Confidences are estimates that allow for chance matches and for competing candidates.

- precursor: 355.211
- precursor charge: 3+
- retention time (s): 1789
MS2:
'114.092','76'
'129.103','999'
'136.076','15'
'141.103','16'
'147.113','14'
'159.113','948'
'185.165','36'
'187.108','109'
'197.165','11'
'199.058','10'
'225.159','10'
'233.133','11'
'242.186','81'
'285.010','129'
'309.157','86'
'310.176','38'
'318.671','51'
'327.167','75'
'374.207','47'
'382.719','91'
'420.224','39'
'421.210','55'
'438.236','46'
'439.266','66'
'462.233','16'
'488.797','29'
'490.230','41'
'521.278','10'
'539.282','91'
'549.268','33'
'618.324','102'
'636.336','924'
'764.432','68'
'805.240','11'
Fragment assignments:
147.113 y1+
310.176 y2+
438.236 y3+
539.282 y4+
636.336 y5+
318.671 y5++
764.432 y6+
382.719 y6++
439.266 y7++
488.797 y8++
187.108 b2+
129.103 y1-H2O+
420.224 y3-H2O+
421.210 y3-NH3+
521.278 y4-H2O+
618.324 y5-H2O+
374.207 y6-NH3++
159.113 a2+
242.186 IK internal
309.157 PTQ-H2O internal
327.167 PTQ internal
490.230 PTQY internal
136.076 imm Y
Candidate sequences: {"SVIKPTQYK": 0.99}
PTMs: none
Chemical formula: C49H82N12O14
Calculated mass: 1062.6073 Da
Bonds covered: 8 of 8
Protein: Tropomodulin-1 (TMOD1, P28289)
Location: 163-171
Organism: Homo sapiens
Order not fixed by the main ion series: none

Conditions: Material from Homo sapiens was analysed. Spectra were acquired by HCD fragmentation.